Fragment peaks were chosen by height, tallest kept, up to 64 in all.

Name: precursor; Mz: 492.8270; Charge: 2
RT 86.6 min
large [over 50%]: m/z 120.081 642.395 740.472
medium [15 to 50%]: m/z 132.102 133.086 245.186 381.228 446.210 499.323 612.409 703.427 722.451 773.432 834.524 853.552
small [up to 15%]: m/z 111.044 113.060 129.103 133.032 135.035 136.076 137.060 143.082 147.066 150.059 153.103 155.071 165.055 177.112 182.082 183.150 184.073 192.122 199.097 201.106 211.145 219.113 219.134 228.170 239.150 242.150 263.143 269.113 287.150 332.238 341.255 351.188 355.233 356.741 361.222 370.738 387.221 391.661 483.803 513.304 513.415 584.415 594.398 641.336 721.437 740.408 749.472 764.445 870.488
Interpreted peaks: y1 +L at 132.102; y2 +I at 245.186; b2 +KV at 228.170; b3 +I at 341.255; b5 +GT at 499.323; b6 +I at 612.409; b7 +Q at 740.472; b7^2+ at 370.738; b8 +I at 853.552; y3-H2O at 355.233; b2-NH3 at 211.145; b6-H2O at 594.398; b7-H2O at 722.451; a6 at 584.415
Plausible peptides:
  KVIGTIQIL (99%)
Modified residues: none
Calculated monoisotopic mass: 983.6379 Da
Share of listed intensity explained: 34%
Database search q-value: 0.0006
Organism: Homo sapiens
Neutral mass: 983.639 Da

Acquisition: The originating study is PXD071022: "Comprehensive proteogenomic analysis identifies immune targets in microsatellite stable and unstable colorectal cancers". The sample was taken from Homo sapiens. Recorded for this sample: material: primary tumor tissue (colon); clinical group: gastrointestinal stromal tumor; extract: HLA class I peptides (W6/32 immunoprecipitation). Proteolytic digestion was not part of the sample preparation. What were the spectra measured on? Orbitrap Ascend.